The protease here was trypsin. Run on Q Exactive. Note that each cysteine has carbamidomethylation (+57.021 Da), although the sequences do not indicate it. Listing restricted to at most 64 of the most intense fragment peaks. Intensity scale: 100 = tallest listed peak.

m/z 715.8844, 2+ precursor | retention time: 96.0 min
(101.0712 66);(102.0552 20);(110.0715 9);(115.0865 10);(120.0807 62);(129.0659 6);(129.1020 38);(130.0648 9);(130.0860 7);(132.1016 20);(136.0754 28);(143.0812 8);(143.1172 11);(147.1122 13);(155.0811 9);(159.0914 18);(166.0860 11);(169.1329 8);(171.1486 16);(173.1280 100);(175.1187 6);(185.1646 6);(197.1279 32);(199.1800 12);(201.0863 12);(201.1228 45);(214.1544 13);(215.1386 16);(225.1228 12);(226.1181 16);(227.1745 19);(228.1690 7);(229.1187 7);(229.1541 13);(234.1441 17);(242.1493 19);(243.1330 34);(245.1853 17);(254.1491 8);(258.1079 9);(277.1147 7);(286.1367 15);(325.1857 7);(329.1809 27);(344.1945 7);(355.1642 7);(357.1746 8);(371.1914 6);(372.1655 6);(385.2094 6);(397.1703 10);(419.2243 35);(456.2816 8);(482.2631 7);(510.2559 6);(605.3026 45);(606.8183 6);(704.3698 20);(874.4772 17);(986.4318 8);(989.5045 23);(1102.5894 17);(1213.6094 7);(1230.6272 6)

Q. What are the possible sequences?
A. SIQLDGLVWGQSK (99%)

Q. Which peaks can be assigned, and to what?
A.
a(2) 173.1280
imm Q 101.0712
y(5) 605.3026
b(2) 201.1228
y(1)-H2O 129.1020
y(4) 419.2243
b(3) 329.1809
y(9) 989.5045
y(6) 704.3698
imm W 159.0914
y(8) 874.4772
y(2) 234.1441
y(10) 1102.5894
internal LDG 286.1367
y(1) 147.1122
internal QLD 357.1746
y(3)-H2O 344.1945
y(1)-NH3 130.0860
y(11)-NH3 1213.6094
internal DGLV 385.2094
y(11)-H2O++ 606.8183
internal WGQ 372.1655

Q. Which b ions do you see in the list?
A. b2 and b3.

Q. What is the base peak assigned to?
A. The ion at m/z 173.1280 is a(2), corresponding to the first 2 residues (SI), charge 1+, minus CO.

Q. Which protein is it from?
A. Elongation factor 1-beta (eef1b2, Q7ZV16), residues 164 to 176.